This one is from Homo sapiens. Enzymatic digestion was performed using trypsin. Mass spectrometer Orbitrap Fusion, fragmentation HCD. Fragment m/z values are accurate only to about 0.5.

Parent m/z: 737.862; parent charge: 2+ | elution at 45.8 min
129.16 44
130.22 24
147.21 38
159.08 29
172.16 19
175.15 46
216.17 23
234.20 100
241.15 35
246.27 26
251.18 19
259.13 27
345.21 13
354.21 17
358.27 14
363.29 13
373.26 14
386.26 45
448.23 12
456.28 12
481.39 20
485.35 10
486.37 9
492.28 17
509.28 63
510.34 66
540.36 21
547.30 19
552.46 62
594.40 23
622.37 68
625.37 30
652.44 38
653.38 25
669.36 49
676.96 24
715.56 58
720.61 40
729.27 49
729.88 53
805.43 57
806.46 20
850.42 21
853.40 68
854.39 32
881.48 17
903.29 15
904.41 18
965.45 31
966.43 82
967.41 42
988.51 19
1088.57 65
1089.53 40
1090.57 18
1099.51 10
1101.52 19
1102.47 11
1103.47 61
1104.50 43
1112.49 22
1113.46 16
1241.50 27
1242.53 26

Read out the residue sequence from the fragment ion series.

The precursor has m/z 737.862 and charge 2+, which gives a neutral mass of 1473.709 Da.

Beginning at water plus a proton (19.018), read the y ions from the C-terminus:
y1 147.21: +128.19 = K/Q
y2 234.20: +86.99 = S
y3 363.29: +129.09 = E
y4 510.34: +147.05 = F
y5 625.37: +115.03 = D
y7 853.40: +228.03 = tentatively D + L/I, or E + V, or M + P, or N + N, order unknown
y8 966.43: +113.03 = L/I
y9 1103.47: +137.04 = H
End of the y ladder to MH+: 371.25 = a gap of unknown composition

The b series goes from the N-terminus, and its starting value is a proton (1.007):
b2 172.16: +171.15 = tentatively G + N, order unknown
b3 259.13: +86.97 = S
b5 509.28: +250.15 = tentatively C + F, or C + M(+15.99), or H + L/I, or S + Y, order unknown
b6 622.37: +113.09 = L/I
b8 850.42: +228.05 = tentatively D + L/I, or E + V, or M + P, or N + N, order unknown
b9 965.45: +115.03 = D
b10 1112.49: +147.04 = F
b11 1241.50: +129.01 = E
End of the b ladder to MH+ - H2O: 215.21 = tentatively K/Q + S, or N + T, order unknown

Across the two ladders, b 259.13 to the complement of y 1103.47: 113.12 = L/I

From these steps alone: [171.15 Da]SLHL[228.05 Da]DFES(K/Q). L = Leu or Ile.

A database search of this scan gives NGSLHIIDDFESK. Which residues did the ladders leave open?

171.15: NG, 171.064 by calculation
228.05: ID, 228.111 by calculation
The whole peptide comes to 1473.710 Da, against 1473.709 measured.

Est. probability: 99%
Fragment assignments: 129.16 (y1-H2O), 147.21 (y1), 172.16 (b2), 216.17 (y2-H2O), 234.20 (y2), 241.15 (b3-H2O), 259.13 (b3), 345.21 (y3-H2O), 354.21 (b4-H2O), 363.29 (y3), 492.28 (b5-NH3 or y4-H2O), 509.28 (b5), 510.34 (y4), 552.46 (y9++), 594.40 (a6), 622.37 (b6), 625.37 (y5), 652.44 (y11++), 729.27 (precursor-H2O++), 850.42 (b8), 853.40 (y7), 854.39 (y7 isotope), 965.45 (b9), 966.43 (y8), 967.41 (y8 isotope), 1103.47 (y9), 1104.50 (y9 isotope), 1112.49 (b10), 1113.46 (b10 isotope), 1241.50 (b11), 1242.53 (b11 isotope)